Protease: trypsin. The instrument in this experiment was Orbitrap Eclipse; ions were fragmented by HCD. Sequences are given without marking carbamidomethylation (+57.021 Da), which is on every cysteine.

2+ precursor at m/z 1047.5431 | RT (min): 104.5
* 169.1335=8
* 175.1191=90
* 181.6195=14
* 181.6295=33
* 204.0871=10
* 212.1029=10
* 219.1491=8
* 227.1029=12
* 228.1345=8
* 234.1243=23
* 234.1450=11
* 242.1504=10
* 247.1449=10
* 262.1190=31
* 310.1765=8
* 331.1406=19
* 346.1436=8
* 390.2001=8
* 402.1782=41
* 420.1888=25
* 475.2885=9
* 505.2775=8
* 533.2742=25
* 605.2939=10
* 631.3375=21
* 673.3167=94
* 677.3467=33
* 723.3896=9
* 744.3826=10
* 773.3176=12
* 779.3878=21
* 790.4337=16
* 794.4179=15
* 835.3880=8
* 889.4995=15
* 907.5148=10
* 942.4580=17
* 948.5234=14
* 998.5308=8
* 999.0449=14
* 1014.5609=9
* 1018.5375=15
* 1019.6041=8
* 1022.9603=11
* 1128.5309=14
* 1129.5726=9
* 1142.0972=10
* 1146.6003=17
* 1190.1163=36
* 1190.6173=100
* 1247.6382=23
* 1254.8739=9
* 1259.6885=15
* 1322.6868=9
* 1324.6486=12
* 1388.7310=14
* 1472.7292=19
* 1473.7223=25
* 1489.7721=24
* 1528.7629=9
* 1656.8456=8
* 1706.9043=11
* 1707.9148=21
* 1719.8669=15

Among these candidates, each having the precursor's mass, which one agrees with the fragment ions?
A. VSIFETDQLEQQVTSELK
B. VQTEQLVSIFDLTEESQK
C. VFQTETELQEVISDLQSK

C, which is VFQTETELQEVISDLQSK. Matched b and y ions stand at 1 for A, 2 for B and 14 for C.

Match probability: 0.90
Fragment assignments: 677.35 [y6], 1489.77 [y13], 1146.60 [y10], 790.43 [y7], 889.50 [y8], 1018.54 [y9], 1259.69 [y11], 1719.87 [y15], 1388.73 [y12], 234.15 [y2], 605.29 [b5], 247.14 [b2], 1129.57 [y10-NH3], 475.29 [y4], 835.39 [b7], 219.15 [a2]